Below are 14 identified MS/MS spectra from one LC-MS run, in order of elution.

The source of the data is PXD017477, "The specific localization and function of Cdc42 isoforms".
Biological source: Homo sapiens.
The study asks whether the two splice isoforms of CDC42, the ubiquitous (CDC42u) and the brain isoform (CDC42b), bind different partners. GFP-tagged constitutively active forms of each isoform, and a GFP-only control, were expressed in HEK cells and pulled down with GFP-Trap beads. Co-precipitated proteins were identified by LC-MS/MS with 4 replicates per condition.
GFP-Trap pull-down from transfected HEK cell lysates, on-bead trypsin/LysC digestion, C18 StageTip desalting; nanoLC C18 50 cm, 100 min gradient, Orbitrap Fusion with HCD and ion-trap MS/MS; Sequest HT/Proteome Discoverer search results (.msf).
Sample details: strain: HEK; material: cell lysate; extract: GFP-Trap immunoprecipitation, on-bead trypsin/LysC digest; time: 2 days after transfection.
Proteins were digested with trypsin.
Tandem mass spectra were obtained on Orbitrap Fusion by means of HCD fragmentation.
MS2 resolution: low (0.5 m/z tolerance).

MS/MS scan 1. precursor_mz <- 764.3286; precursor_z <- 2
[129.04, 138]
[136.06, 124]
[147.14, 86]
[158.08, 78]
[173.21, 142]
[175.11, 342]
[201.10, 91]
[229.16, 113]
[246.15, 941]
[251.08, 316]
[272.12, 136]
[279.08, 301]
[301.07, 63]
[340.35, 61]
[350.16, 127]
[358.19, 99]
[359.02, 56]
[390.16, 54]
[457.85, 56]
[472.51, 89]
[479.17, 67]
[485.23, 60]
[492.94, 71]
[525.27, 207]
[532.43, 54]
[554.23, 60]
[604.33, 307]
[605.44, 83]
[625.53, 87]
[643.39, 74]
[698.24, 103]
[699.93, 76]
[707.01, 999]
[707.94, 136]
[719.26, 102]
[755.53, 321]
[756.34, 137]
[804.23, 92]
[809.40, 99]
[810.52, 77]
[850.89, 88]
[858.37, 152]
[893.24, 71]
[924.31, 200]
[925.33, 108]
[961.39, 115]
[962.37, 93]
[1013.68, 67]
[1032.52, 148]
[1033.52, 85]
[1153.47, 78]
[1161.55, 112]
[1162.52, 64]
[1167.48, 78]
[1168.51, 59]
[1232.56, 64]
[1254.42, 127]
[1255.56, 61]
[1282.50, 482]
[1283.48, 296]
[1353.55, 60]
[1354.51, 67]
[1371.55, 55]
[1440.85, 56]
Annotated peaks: y1 175.11; y2 246.15; y6 604.33; y7 719.26; y10++ 525.27; y12++ 625.53; y13++ 707.01; b2 279.08; b3 350.16; b4 479.17; b7 809.40; b8 924.31; b11 1153.47; b12 1282.50; b13 1353.55; y1-NH3 158.08; y2-NH3 229.16; y3-NH3 358.19; y8-NH3 858.37; y9-NH3 961.39; y10-NH3 1032.52; y11-NH3 1161.55; y12-NH3 1232.56; a2 251.08; p-H2O++ 755.53; immonium Y 136.06; y6 iso1 605.44; b8 iso1 925.33; y10-NH3 iso1 1033.52; y11-NH3 iso1 1162.52; b12 iso1 1283.48
Sequence: DYAEACRDASAEAR, probability 90%
Protein: Mitochondrial import inner membrane translocase subunit Tim29 (TIMM29, Q9BSF4)
Location: 41-54

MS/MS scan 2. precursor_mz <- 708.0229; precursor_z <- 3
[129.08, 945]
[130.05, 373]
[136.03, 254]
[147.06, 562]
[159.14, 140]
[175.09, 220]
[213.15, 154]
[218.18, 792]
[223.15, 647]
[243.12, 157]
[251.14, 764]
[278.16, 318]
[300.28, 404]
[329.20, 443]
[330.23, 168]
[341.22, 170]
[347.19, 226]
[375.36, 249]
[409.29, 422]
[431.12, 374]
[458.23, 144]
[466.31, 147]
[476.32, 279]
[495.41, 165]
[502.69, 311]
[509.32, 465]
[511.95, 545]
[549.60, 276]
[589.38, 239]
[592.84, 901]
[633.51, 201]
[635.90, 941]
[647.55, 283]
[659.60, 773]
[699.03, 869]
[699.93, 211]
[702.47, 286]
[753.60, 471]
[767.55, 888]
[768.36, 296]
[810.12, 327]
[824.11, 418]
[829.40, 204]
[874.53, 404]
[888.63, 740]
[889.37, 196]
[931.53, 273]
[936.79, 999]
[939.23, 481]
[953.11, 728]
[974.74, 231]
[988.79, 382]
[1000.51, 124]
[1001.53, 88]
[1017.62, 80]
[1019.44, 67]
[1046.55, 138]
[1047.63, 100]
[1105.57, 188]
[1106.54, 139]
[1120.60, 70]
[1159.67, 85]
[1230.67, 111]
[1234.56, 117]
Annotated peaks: y1 147.06; y2 218.18; y3 347.19; y4 476.32; y5 589.38; y7 829.40; y9 1105.57; y10 1234.56; b4++ 278.16; b8 1017.62; b8++ 509.32; b10++ 647.55; b11++ 699.03; b12++ 767.55; b12+++ 511.95; b13++ 824.11; b14+++ 592.84; b15++ 953.11; b15+++ 635.90; b16++ 988.79; b16+++ 659.60; y4-H2O 458.23; y16-H2O++ 974.74; a1 or y1-H2O 129.08; b14++ or b7 888.63; immonium Y 136.03; y9 iso1 1106.54
Sequence: RRQNVAYEYLCHLEEAK, probability 90%
Protein: Ras GTPase-activating-like protein IQGAP1 (IQGAP1, P46940)
Location: 35-51

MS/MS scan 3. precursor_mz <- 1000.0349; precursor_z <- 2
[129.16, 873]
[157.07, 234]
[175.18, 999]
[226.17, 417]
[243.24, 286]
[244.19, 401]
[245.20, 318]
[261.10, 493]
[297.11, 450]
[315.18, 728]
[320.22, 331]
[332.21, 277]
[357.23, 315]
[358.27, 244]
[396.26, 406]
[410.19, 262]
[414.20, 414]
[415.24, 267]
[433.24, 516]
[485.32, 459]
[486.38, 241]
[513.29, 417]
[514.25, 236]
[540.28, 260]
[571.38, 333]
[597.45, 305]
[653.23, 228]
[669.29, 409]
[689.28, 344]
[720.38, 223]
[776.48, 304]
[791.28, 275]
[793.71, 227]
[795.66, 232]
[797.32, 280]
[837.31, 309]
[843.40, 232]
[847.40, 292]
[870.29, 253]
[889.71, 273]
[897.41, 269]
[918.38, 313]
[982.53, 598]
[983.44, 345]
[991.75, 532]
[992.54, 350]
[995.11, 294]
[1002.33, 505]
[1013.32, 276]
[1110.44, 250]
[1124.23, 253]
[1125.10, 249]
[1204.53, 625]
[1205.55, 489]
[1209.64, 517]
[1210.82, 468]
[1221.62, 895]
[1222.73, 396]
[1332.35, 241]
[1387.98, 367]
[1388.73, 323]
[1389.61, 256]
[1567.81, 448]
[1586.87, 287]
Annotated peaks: y2 261.10; y3 332.21; y4 433.24; y16++ 793.71; y17++ 843.40; b2 157.07; b3 244.19; b4 315.18; b5 414.20; b6 513.29; b8 669.29; b13 1209.64; b3-H2O 226.17; b4-H2O 297.11; b5-H2O 396.26; a6 485.32; a2 or y1-H2O 129.16; b13 iso1 1210.82
Sequence: GVSAVVVGADRVVANGDTANK, probability 99%
Precursor error: +2.9 ppm
Protein: Methylthioribose-1-phosphate isomerase (MRI1, Q9BV20)
Location: 239-259

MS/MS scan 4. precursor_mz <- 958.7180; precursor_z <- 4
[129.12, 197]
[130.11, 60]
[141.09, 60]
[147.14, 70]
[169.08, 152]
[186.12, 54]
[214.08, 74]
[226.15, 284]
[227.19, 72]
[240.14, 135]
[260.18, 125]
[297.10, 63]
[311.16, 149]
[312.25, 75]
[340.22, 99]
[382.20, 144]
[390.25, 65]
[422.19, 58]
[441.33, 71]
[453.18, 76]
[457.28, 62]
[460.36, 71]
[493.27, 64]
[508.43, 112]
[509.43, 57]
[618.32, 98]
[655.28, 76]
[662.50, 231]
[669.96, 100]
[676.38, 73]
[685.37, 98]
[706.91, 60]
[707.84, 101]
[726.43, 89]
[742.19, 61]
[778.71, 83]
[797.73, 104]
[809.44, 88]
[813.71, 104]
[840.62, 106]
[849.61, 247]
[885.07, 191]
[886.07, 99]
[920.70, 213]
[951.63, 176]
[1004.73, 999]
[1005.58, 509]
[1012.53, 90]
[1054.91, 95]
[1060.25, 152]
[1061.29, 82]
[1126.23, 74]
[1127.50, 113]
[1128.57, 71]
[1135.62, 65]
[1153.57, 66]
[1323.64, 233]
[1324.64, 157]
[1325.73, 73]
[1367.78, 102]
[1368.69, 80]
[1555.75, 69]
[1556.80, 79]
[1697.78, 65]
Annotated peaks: y1 147.14; y2 260.18; y4 460.36; y6 676.38; y9 1012.53; y10 1127.50; y12 1323.64; y12++ 662.50; y14 1555.75; y14++ 778.71; y15++ 813.71; y16 1697.78; y17++ 885.07; y18++ 920.70; y20++ 1004.73; y20+++ 669.96; b5 457.28; y1-H2O 129.12; b3-H2O 214.08; b4-H2O 311.16; b7-NH3 655.28; y10 iso1 1128.57; y12 iso1 1324.64; y14 iso1 1556.80
Sequence: GSSPQNTTTPKPSVEGQQPAAAAACEPVDHAQSESILK, probability 90%
Protein: Inverted formin-2 (INF2, Q27J81)
Location: 370-407

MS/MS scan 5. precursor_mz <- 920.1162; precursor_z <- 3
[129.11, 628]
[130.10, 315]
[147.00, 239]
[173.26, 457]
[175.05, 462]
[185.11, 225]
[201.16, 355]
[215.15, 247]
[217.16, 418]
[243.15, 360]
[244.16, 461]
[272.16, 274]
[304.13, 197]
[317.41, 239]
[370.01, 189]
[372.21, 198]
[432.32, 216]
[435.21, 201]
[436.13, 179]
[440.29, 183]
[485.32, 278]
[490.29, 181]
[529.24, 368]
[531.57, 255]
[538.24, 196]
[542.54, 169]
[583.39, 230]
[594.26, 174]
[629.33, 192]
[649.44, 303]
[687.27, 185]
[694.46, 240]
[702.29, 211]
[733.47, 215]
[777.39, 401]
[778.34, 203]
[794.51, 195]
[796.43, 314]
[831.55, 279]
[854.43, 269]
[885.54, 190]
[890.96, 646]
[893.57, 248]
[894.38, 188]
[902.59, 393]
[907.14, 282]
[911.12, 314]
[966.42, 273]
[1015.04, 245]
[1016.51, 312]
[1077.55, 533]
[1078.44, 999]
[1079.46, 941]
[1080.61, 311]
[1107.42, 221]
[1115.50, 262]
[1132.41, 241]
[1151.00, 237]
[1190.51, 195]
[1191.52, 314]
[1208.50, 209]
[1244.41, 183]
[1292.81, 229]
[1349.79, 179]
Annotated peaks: y1 147.00; y3 317.41; y4 432.32; y5 529.24; y23++ 1208.50; y24++ 1244.41; b2 201.16; b3 272.16; b6 583.39; b8 796.43; b10 966.42; b14++ 702.29; b16++ 794.51; b22++ 1115.50; y1-H2O 129.11; y16-H2O++ 831.55; a2 173.26; a3 244.16
Sequence: SIAACHNVGLLAHDGQVNEDGQPDLGK, probability 90%
Protein: Cytochrome c oxidase assembly factor 7 (COA7, Q96BR5)
Location: 107-133

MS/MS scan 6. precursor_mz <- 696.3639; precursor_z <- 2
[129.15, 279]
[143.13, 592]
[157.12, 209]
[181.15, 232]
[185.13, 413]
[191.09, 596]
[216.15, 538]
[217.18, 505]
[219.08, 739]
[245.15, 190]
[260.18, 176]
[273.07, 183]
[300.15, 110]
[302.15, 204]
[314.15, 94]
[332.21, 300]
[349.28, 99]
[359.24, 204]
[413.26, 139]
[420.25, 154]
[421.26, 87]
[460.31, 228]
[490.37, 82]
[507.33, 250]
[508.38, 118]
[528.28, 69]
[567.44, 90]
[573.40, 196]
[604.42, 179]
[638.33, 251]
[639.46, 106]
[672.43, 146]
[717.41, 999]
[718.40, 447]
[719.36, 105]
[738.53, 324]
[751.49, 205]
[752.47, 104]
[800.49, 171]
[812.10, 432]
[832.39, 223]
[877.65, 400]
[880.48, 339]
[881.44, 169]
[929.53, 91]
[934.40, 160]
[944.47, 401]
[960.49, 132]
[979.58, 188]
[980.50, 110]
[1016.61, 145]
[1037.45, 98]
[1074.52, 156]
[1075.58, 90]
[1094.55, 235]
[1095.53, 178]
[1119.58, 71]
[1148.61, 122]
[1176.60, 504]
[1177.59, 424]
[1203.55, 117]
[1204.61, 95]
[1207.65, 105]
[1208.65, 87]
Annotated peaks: y2 260.18; y3 359.24; y4 460.31; y5 573.40; y6 672.43; y7 800.49; y8 929.53; y9 1016.61; y10 1119.58; y11 1176.60; b2 216.15; b3 273.07; y1-H2O 129.15; a3 245.15; y11 iso1 1177.59
Sequence: SQGCSEQVLTVLK, probability 90%
Protein: DNA-dependent protein kinase catalytic subunit (PRKDC, P78527)
Location: 3290-3302

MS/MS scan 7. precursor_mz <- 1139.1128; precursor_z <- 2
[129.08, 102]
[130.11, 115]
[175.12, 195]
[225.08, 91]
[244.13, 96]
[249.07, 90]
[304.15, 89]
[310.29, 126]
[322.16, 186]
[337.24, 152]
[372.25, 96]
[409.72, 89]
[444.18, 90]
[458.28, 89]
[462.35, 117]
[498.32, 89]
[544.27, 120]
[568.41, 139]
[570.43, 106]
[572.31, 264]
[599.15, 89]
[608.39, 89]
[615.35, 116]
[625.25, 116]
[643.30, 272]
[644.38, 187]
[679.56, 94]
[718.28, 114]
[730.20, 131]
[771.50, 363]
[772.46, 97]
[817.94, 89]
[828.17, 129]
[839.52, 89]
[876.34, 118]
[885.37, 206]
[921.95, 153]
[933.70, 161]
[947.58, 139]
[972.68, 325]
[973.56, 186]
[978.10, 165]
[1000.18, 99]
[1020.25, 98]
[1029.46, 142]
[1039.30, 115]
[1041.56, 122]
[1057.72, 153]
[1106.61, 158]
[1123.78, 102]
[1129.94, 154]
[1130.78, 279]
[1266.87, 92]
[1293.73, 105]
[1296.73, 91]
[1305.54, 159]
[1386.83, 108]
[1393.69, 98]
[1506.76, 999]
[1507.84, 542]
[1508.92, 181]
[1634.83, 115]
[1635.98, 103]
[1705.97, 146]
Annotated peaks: y1 175.12; y6 608.39; y14 1506.76; y15 1634.83; y15++ 817.94; y16 1705.97; y17++ 921.95; y20++ 1057.72; b5 572.31; b6 643.30; b6-H2O 625.25; a5 544.27; a6 615.35; b3-H2O or y2-H2O 304.15; b3 or y2 322.16; b7 or y7 771.50; p-H2O++ 1129.94; y14 iso1 1507.84; y15 iso1 1635.98
Sequence: YSALHAKPNGLILQYGTAGFR, probability 99%
Precursor error: +2.0 ppm
Protein: Phosphoacetylglucosamine mutase (PGM3, O95394)
Location: 9-29

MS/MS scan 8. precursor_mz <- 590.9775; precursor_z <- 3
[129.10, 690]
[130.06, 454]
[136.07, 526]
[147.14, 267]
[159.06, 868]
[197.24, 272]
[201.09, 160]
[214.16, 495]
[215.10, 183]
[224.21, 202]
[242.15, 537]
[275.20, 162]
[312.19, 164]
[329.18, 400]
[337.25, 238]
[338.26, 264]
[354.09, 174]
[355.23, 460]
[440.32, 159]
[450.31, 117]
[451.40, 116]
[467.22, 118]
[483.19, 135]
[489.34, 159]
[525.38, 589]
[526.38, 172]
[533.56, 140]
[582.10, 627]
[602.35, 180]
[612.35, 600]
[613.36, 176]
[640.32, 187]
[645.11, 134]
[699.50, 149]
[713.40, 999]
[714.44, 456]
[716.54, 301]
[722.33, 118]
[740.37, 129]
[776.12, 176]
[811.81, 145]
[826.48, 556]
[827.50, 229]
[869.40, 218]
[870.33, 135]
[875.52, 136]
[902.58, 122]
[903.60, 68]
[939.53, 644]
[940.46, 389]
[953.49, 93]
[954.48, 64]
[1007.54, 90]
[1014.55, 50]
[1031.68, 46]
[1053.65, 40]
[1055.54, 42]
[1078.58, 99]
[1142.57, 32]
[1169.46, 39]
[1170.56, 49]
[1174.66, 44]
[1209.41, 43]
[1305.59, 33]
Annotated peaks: y1 147.14; y2 275.20; y4 489.34; y5 602.35; y6 716.54; y7 902.58; y8 1031.68; b3 354.09; b4 467.22; b6 740.37; b7 869.40; b8 1055.54; b9 1169.46; y1-H2O 129.10; y6-NH3 699.50; y8-NH3 1014.55; b6-H2O 722.33; immonium W 159.06; b7 iso1 870.33; y7 iso1 903.60
Sequence: TDHLSWEWNLTIKK, probability 99%
Precursor error: +0.3 ppm
Protein: Rho GDP-dissociation inhibitor 1 (ARHGDIA, P52565)
Location: 187-200

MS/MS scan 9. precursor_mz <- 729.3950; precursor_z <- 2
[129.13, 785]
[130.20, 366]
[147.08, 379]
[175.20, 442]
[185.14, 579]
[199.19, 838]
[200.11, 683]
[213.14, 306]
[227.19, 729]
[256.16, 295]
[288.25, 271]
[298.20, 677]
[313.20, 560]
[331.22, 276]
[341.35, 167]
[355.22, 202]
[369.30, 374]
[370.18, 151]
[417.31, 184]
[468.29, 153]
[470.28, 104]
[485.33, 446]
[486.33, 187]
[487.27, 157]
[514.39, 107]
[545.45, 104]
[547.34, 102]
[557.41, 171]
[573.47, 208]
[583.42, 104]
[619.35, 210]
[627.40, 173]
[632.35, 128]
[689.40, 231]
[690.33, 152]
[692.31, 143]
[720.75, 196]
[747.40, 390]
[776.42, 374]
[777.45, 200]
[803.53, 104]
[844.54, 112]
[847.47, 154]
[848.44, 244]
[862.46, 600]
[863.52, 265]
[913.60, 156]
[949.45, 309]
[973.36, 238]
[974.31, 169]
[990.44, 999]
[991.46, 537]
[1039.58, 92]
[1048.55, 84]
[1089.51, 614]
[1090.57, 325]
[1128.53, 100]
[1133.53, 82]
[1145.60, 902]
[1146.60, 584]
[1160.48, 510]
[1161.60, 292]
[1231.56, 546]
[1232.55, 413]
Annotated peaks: y1 175.20; y2 288.25; y3 417.31; y5 619.35; y6 747.40; y7 862.46; y8 990.44; y9 1089.51; y9++ 545.45; y10 1160.48; y11 1231.56; b2 227.19; b3 298.20; b4 369.30; b5 468.29; a2 199.19; a4 341.35; y7 iso1 863.52; y8 iso1 991.46; y9 iso1 1090.57; y10 iso1 1161.60; y11 iso1 1232.55
Sequence: LLAAVQDQCVEIR, probability 90%
Protein: NBAS subunit of NRZ tethering complex (NBAS, A2RRP1)
Location: 100-112

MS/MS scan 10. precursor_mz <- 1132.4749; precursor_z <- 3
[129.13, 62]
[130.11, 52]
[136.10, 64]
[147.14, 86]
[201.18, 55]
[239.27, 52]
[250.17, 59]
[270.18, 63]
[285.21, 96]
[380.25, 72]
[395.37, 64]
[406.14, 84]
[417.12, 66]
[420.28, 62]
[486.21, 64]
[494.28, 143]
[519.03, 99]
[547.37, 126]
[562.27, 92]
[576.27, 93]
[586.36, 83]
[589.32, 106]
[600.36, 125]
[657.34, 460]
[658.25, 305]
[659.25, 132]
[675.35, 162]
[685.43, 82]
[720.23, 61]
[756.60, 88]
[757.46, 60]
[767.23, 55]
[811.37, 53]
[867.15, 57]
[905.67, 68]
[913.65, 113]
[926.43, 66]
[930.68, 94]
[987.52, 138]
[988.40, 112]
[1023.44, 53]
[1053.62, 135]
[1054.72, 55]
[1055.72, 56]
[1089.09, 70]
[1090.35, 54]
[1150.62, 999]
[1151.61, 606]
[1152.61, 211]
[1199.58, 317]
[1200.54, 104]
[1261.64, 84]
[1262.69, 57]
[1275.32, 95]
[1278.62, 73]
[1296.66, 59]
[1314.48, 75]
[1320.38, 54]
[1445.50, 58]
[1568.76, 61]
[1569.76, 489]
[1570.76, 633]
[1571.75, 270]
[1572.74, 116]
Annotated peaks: y1 147.14; y4 486.21; y5 589.32; y6 720.23; y9 987.52; y9++ 494.28; y11 1199.58; y11++ 600.36; y12 1314.48; b3 380.25; y1-H2O 129.13; y12-H2O 1296.66; immonium Y 136.10; y11 iso1 1200.54
Sequence: IEHTYTGGVDSDLGEAMSDCDPDGPLMCHTTK, probability 90%
Protein: 116 kDa U5 small nuclear ribonucleoprotein component (EFTUD2, Q15029)
Location: 449-480

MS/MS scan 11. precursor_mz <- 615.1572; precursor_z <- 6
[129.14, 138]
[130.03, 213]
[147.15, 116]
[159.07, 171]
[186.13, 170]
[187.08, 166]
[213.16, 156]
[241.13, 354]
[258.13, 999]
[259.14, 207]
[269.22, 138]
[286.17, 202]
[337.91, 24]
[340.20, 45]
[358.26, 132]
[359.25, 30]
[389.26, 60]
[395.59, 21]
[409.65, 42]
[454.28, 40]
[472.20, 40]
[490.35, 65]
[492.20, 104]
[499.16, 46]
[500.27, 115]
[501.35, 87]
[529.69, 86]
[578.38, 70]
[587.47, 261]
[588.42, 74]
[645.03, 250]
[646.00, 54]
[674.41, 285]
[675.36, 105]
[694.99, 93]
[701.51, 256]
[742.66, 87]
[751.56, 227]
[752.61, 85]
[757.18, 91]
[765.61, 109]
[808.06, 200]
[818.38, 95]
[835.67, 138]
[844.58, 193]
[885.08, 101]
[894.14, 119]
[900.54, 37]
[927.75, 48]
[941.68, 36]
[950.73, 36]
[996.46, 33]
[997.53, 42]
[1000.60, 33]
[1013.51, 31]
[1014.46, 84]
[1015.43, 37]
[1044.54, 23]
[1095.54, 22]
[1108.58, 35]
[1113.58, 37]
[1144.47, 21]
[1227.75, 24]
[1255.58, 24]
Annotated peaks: y1 147.15; y3 389.26; y4 490.35; y6 674.41; y6++ 337.91; y10++ 587.47; y11++ 645.03; y12++ 701.51; y13++ 765.61; y15++ 844.58; b2 286.17; b8 1000.60; y1-H2O 129.14; y1-NH3 130.03; y4-H2O 472.20; a2 258.13; y16-H2O++ or b15-H2O++ 885.08; y16++ or b15++ 894.14; immonium W 159.07; y6 iso1 675.36
Sequence: WVPEITHHCPKTPFLLVGTQIDLRDDPSTIEK, probability 90%
Protein: Cell division control protein 42 homolog (CDC42, P60953)
Location: 97-128

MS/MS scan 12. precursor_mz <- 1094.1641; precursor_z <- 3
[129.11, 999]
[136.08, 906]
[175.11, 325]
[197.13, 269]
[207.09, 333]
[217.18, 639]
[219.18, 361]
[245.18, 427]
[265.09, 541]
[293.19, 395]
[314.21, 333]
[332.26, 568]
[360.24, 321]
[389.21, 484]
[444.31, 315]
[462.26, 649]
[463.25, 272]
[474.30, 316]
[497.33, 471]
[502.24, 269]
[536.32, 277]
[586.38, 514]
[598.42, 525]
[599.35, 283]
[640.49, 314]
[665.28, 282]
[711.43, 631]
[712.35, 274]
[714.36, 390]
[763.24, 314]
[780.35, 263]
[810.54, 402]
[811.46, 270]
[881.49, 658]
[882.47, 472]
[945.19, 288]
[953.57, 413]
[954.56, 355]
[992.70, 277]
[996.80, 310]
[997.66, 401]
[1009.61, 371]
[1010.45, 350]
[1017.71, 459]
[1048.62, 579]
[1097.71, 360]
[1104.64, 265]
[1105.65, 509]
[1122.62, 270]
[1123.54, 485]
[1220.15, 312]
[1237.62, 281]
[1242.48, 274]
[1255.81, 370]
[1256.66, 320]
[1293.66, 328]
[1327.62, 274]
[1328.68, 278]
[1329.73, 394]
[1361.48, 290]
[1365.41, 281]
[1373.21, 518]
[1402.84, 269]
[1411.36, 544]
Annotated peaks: y1 175.11; y3 360.24; y4 497.33; y5 598.42; y6 711.43; y7 810.54; y8 881.49; y9 1009.61; y10 1122.62; y11 1237.62; y19++ 1048.62; y22++ 1220.15; y23++ 1255.81; b2 293.19; b11 1242.48; b12++ 665.28; a2 265.09; immonium Y 136.08; y6 iso1 712.35; y7 iso1 811.46; y8 iso1 882.47
Sequence: YEPFSFADDIGSNNCGYYDLQAVLTHQGR, probability 90%
Protein: Ubiquitin carboxyl-terminal hydrolase 14 (USP14, P54578)
Location: 401-429

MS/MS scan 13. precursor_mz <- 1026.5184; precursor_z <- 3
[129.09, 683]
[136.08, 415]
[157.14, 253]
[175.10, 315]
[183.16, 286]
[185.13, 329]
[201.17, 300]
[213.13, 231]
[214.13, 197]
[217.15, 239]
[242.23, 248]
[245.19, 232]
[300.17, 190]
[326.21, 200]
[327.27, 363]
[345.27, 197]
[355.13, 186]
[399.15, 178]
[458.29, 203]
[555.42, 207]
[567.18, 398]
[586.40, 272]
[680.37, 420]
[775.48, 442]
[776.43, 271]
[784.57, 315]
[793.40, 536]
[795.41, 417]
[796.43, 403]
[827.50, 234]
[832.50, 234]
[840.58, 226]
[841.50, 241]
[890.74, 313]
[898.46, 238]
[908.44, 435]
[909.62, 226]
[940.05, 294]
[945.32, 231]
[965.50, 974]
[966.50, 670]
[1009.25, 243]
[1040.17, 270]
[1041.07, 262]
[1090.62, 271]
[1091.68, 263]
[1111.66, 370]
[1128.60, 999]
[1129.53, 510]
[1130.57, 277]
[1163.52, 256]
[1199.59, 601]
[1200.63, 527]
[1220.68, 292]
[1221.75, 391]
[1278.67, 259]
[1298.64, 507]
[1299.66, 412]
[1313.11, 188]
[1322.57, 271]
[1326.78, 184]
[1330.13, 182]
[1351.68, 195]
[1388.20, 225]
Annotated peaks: y1 175.10; y4 567.18; y5 680.37; y6 795.41; y7 908.44; y8 965.50; y9 1128.60; y10 1199.59; y11 1298.64; b3 345.27; b4 458.29; b7 793.40; b15++ 784.57; b17++ 890.74; b18++ 940.05; y1-H2O 157.14; b15-H2O++ or b7-H2O 775.48; immonium Y 136.08; y7 iso1 909.62; y8 iso1 966.50; y9 iso1 1129.53; y10 iso1 1200.63; y11 iso1 1299.66
Sequence: MRGIYTAPSGLESTCLVVAYGLDIYQTR, probability 90%
Protein: ER membrane protein complex subunit 1 (EMC1, Q8N766)
Location: 919-946

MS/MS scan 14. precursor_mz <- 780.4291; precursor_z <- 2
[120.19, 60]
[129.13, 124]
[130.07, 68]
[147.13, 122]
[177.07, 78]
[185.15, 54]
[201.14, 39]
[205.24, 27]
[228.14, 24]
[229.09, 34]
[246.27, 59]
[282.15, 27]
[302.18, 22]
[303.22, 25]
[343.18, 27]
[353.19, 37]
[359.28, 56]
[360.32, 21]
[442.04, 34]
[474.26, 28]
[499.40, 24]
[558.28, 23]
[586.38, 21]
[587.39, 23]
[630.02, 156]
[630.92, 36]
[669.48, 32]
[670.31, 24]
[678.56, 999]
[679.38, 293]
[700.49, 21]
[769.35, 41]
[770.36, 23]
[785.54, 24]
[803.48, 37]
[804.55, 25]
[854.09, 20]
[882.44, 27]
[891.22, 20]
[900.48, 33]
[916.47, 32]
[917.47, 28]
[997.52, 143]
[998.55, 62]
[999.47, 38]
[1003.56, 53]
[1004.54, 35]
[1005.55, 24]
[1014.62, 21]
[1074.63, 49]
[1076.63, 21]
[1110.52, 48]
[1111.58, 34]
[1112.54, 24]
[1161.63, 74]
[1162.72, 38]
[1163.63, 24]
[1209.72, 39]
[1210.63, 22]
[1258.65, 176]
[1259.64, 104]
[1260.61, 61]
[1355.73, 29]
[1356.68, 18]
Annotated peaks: y1 147.13; y2 246.27; y3 359.28; y4 474.26; y5 587.39; y6 700.49; y7 803.48; y8 916.47; y9 1003.56; y10 1074.63; y11 1161.63; y12 1258.65; y12++ 630.02; y13 1355.73; y13++ 678.56; b2 205.24; b3 302.18; y1-H2O 129.13; y2-H2O 228.14; y2-NH3 229.09; y7-H2O 785.54; a2 177.07; immonium F 120.19; y7 iso1 804.55; y9 iso1 1004.54; y11 iso1 1162.72; y12 iso1 1259.64; y13 iso1 1356.68
Sequence: GFPPSASLCLLDLVK, probability 90%
Protein: DNA-dependent protein kinase catalytic subunit (PRKDC, P78527)
Location: 1156-1170